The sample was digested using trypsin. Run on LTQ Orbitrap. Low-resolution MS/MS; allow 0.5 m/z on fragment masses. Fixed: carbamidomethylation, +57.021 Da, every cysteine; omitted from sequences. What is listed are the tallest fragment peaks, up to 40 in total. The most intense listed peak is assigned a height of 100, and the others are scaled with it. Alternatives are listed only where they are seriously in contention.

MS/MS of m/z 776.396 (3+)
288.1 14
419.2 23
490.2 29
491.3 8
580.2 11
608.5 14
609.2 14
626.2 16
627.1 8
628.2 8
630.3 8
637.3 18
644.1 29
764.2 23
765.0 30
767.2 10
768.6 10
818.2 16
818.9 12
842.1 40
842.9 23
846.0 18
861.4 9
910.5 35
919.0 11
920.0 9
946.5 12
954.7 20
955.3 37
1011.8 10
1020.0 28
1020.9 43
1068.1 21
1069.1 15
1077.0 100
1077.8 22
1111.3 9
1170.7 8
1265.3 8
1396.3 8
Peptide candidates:
1. QTVTTLPGSAIFGSDQSFAMIR (probable)
Mods: none | Molecular formula: C102H163N27O33S | Calculated monoisotopic mass: 2326.1627 Da | Neutral mass: 2326.166 Da | Order not fixed by the main ion series: Q1-L6, P7-F12, G13-S17
Fragment ions:
- 288.1: y2
- 419.2: y3
- 490.2: y4
- 491.3: y4 isotope
- 609.2: b12 2+
- 628.2: b13-H2O 2+
- 637.3: y5
- 842.1: y16 2+
- 846.0: b17 2+
- 910.5: b18-H2O 2+
- 955.3: b19 2+
- 1020.9: b20 2+
- 1068.1: b21-H2O 2+
- 1077.0: b21 2+